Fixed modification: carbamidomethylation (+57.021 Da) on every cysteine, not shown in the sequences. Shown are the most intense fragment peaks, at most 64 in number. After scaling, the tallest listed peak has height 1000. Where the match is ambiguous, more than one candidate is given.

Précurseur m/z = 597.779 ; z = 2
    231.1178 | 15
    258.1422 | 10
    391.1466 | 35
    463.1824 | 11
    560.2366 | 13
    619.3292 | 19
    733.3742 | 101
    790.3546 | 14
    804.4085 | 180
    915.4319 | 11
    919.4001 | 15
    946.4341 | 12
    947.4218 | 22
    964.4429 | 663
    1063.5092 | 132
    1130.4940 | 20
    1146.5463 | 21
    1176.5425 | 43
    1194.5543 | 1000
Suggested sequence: MVCANK(hib)EEK [90%]
Modifications: hydroxyisobutyrylation on K6
Chemical formula: C48H83N13O18S2
Share of listed intensity explained: 95%
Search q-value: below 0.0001
What each peak is:
| m/z | ion |
|---|---|
| 231.1178 | b2 |
| 258.1422 | y2-H2O |
| 391.1466 | b3 |
| 619.3292 | y4 |
| 733.3742 | y5 |
| 790.3546 | b6 |
| 804.4085 | y6 |
| 919.4001 | b7 |
| 946.4341 | y7-H2O |
| 947.4218 | y7-NH3 |
| 964.4429 | y7 |
| 1063.5092 | y8 |
| 1194.5543 | prec |

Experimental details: In terms of species, the sample is from Mus musculus. Experimental condition: material: kidney. Proteins were cut into peptides with trypsin. For these measurements the instrument was timsTOF Pro. Charge deconvolution was applied to those fragments whose charge was readable.